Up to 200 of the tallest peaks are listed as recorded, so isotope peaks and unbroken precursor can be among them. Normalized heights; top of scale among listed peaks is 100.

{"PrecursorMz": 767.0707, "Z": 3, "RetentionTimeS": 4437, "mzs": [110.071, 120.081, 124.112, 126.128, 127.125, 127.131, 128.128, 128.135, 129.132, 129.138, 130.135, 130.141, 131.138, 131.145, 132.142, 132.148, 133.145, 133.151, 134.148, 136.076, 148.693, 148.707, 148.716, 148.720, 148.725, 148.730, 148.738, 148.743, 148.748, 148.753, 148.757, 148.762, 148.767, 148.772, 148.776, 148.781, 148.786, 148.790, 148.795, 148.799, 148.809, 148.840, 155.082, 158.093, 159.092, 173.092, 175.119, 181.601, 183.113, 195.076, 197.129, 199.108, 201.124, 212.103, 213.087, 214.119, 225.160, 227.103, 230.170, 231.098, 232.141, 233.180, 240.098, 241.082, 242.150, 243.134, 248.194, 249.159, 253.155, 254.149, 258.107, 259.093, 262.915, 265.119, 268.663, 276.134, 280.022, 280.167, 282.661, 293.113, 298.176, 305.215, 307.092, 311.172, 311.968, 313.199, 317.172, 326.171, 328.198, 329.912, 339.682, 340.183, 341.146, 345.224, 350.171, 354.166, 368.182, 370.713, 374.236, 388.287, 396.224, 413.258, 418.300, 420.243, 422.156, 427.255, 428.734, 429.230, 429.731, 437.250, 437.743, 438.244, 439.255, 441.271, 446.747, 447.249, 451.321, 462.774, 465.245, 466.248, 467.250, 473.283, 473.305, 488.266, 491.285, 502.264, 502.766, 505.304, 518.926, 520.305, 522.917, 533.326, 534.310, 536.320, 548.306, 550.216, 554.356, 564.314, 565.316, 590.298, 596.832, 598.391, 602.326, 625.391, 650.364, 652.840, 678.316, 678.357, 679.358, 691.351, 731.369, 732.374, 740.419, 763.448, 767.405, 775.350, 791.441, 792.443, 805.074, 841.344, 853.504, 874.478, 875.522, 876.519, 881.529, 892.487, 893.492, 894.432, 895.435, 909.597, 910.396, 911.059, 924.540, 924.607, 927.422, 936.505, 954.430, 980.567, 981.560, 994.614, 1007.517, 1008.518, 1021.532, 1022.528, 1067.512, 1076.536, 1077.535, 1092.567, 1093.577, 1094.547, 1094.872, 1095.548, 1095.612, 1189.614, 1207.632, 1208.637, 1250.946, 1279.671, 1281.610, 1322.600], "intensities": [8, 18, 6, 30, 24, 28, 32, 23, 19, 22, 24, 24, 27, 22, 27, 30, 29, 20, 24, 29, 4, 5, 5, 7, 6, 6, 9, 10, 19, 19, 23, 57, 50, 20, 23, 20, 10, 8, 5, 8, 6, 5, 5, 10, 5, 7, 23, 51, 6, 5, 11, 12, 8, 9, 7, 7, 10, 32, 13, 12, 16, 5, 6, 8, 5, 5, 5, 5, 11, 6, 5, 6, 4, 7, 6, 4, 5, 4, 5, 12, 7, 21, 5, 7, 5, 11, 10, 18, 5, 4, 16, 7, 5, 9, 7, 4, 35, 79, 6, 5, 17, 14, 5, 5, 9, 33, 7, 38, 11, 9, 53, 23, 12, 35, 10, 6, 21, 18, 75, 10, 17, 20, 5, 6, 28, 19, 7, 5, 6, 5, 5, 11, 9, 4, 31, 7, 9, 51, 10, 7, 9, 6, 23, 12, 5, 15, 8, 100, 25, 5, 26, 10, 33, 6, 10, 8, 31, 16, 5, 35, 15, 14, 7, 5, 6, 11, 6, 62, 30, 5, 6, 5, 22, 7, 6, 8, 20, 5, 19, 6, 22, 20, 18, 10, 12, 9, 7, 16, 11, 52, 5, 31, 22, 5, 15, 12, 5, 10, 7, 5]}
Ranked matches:
1. (+304.21)-C(+57.02)VNLTEALSLYEEQLGR (prob. 0.99)
Molecular formula: C93[13C]7H164N24[15N]2O33S; Precursor error: +2.3 ppm; Bonds covered: 16 of 16; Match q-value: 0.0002; Source protein: Spermine synthase (Sms, P97355); Protein positions: 318-334
Peaks accounted for: 126.128 reporter, 127.125 reporter, 127.131 reporter, 128.128 reporter, 128.135 reporter, 129.132 reporter, 129.138 reporter, 130.135 reporter, 130.141 reporter, 131.138 reporter, 131.145 reporter, 132.142 reporter, 132.148 reporter, 133.145 reporter, 133.151 reporter, 134.148 reporter, 136.076 imm. Y, 158.093 y(1)-NH3, 175.119 y(1), 232.141 y(2), 305.215 intact tag, 328.198 y(3)-NH3, 345.224 y(3), 422.156 int. YEE, 437.250 a(1), 465.245 b(1), 466.248 b(1) M+1, 473.283 y(4), 536.320 a(2), 550.216 int. YEEQ, 564.314 b(2), 565.316 b(2) M+1, 602.326 y(5), 650.364 a(3), 678.357 b(3), 679.358 b(3) M+1, 731.369 y(6), 732.374 y(6) M+1, 763.448 a(4), 791.441 b(4), 792.443 b(4) M+1, 874.478 b(5)-H2O, 892.487 b(5), 893.492 b(5) M+1, 894.432 y(7), 895.435 y(7) M+1, 1007.517 y(8), 1008.518 y(8) M+1, 1021.532 b(6), 1022.528 b(6) M+1, 1076.536 y(9)-H2O, 1077.535 y(9)-H2O M+1, 1092.567 b(7), 1093.577 b(7) M+1, 1094.547 y(9), 1095.548 y(9) M+1, 1189.614 y(10)-H2O, 1207.632 y(10), 1208.637 y(10) M+1

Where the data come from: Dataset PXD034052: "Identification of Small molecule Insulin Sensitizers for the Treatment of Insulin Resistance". The sample comes from Mus musculus. Experimental condition: multiplex: pooled TMTpro-16plex channels of mixed experimental conditions. The digesting enzyme was trypsin. Instrument used: Orbitrap Eclipse. Fragmentation used: HCD.